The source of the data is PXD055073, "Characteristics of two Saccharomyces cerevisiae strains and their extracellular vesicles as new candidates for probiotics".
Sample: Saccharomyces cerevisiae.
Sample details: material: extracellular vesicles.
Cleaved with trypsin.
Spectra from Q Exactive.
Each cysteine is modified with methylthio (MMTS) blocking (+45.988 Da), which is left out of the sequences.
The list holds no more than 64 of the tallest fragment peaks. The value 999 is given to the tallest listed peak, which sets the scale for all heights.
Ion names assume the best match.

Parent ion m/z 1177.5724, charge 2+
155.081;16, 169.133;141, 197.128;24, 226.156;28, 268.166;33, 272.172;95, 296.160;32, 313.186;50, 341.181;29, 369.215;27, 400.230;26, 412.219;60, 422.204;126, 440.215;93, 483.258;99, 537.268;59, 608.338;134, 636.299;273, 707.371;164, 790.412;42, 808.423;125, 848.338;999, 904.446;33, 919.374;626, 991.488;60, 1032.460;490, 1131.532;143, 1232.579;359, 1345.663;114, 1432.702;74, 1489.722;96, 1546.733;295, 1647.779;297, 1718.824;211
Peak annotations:
155.081 → int. GP
197.128 → a2+
268.166 → a3+
272.172 → y2+
296.160 → b3+
341.181 → int. SGPV
369.215 → int. PVAT
400.230 → y3+
412.219 → a5+
422.204 → b5-H2O+
440.215 → b5+
483.258 → int. PVATGG
537.268 → b6+
707.371 → b8+
790.412 → b9-H2O+
808.423 → b9+
848.338 → y7+
904.446 → b11-H2O+
919.374 → y8+
991.488 → b12-H2O+
1032.460 → y9+
1131.532 → y10+
1232.579 → y11+
1345.663 → y12+
1432.702 → y13+
1489.722 → y14+
1546.733 → y15+
1647.779 → y16+
1718.824 → y17+
Peptide call: [-17.0265]-QIASGPVATGGSITVLAPDSCQPR (99%)
Mass error: -4.4 ppm
Intensity explained: 89%
Bonds covered: 16 of 23
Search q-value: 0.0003
Neutral mass: 2353.130 Da
Stretches of unproven order: Q1-A3, S4-G5, P18-C21, P23-R24